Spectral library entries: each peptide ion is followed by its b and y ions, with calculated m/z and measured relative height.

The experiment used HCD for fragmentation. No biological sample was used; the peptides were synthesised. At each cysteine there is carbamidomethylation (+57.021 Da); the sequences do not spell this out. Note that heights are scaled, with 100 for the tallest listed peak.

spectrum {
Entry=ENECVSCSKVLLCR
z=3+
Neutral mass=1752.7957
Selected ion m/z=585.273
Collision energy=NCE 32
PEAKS
175.12,4(y1) 244.09,9(b2) 335.15,8(y2) 373.14,3(b3) 394.74,2(y6^2+) 438.26,5(y7^2+) 448.23,18(y3) 518.28,15(y8^2+) 561.32,33(y4) 561.79,100(y9^2+)
611.33,50(y10^2+) 660.39,26(y5) 691.34,44(y11^2+) 755.86,24(y12^2+) 788.48,8(y6) 812.88,4(y13^2+) 875.51,15(y7) 1035.54,5(y8) 1122.58,12(y9) 1221.64,1(y10)
}

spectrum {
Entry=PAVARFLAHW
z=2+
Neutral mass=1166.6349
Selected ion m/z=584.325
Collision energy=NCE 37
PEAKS
169.10,35(b2) 205.10,12(y1) 268.17,12(b3) 342.16,28(y2) 378.23,4(b7^2+) 413.75,7(b8^2+) 482.28,6(b9^2+) 495.30,10(b5) 642.37,9(b6) 755.46,21(b7)
826.49,100(b8) 900.48,9(y7) 963.55,14(b9) 999.55,13(y8) 1070.59,11(y9)
}

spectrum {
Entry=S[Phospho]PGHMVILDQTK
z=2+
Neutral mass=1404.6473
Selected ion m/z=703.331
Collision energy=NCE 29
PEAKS
147.11,10(y1) 248.16,9(y2) 376.22,10(y3) 459.14,6(b4) 491.25,13(y4) 542.79,100(y9^2+) 571.31,15(y10^2+) 590.18,3(b5) 604.33,13(y5) 619.83,46(y11^2+)
689.25,3(b6) 717.41,17(y6) 802.33,3(b7) 816.48,24(y7) 947.52,24(y8) 1030.44,3(b9) 1084.58,12(y9)
}

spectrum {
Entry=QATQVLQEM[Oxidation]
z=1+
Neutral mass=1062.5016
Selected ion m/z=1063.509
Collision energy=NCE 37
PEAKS
166.05,62(y1) 200.10,56(b2) 295.10,29(y2) 301.15,100(b3) 423.15,8(y3) 429.21,42(b4) 528.28,17(b5) 536.24,6(y4)
}

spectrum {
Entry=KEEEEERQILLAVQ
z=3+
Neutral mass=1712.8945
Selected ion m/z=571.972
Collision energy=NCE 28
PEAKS
147.08,65(y1) 246.14,13(y2) 317.18,2(y3) 529.74,3(b8^2+) 586.28,10(b9^2+) 642.83,28(b10^2+) 699.37,39(b11^2+) 728.89,1(y12^2+) 734.89,100(b12^2+) 784.42,33(b13^2+)
}